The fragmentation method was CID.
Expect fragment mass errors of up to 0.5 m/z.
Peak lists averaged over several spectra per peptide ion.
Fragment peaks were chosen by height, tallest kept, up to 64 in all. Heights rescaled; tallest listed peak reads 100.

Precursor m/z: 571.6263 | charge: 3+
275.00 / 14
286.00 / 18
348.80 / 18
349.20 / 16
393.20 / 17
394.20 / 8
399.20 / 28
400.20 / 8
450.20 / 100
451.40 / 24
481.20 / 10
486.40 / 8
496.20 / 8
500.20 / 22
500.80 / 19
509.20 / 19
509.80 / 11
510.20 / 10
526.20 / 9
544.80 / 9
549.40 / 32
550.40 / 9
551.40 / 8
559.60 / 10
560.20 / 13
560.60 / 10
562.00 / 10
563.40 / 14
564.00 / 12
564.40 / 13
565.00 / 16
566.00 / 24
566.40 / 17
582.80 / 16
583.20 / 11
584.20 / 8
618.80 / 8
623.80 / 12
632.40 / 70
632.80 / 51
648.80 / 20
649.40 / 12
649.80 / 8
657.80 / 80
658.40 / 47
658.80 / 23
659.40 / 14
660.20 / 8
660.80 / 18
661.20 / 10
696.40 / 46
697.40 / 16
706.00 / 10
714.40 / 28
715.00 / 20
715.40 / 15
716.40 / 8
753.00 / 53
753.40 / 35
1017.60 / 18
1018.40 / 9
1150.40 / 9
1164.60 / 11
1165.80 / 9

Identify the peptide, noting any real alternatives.
DGLLPEQTYFVGFAR (very high)

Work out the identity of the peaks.
mz,ion
348.80,y(6)²⁺
393.20,y(3)
399.20,b(4)
400.20,b(4) iso1
450.20,y(4)
451.40,y(4) iso1
481.20,y(8)²⁺
496.20,b(5)
500.20,b(9)-H2O²⁺
509.20,b(9)²⁺
544.80,y(9)²⁺
549.40,y(5)
550.40,y(5) iso1
582.80,b(10)²⁺
632.40,b(11)²⁺
657.80,y(11)²⁺
660.80,b(12)²⁺
696.40,y(6)
697.40,y(6) iso1
714.40,y(12)²⁺
753.40,b(7)
1017.60,b(9)
1018.40,b(9) iso1
1164.60,b(10)